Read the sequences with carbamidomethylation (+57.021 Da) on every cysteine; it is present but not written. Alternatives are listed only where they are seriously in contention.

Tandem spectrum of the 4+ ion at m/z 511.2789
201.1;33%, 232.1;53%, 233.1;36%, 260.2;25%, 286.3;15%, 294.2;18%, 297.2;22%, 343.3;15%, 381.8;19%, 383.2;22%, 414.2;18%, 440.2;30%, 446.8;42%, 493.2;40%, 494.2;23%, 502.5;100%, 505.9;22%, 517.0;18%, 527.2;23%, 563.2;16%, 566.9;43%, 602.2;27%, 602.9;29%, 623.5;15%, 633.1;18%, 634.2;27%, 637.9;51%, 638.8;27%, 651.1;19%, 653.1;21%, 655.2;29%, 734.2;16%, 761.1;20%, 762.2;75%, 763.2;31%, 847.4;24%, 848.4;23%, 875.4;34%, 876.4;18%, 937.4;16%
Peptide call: RKPHEGGLQEAALQSPPAR
Estimated probability: 99%
Other contenders: none found
Modifications: none | Calculated mass: 2041.0817 Da | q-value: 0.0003 | Source protein: Polyketide synthase PksJ (pksJ, P40806) | Residues: 4428-4446 | Measured neutral mass: 2041.086 Da | Order not shown by the fragments: R1-H4, E5-G7, P17-R19
Interpreted peaks: 502.5 [b(9)++], 762.2 [b(7) or y(15)++], 637.9 [b(12)++], 566.9 [b(10)++], 493.2 [b(9)-H2O++], 875.4 [b(8)], 440.2 [y(4)], 655.2 [y(6)], 602.2 [b(11)++], 260.2 [b(4)++], 847.4 [a(8)], 527.2 [y(5)], 381.8 [b(7)++], 876.4 [b(8) 13C], 623.5 [b(18)+++ or y(18)-H2O+++], 343.3 [y(3)]

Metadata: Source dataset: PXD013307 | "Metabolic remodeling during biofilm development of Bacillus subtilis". Species of origin: Bacillus subtilis subsp. subtilis NCIB 3610 = ATCC 6051 = DSM 10. Experimental condition: strain: NCIB 3610; material: pellicle biofilm cells; time: 32 h. Proteolytic enzyme: trypsin. Precursors were fragmented using HCD. Expect fragment mass errors of up to 0.5 m/z.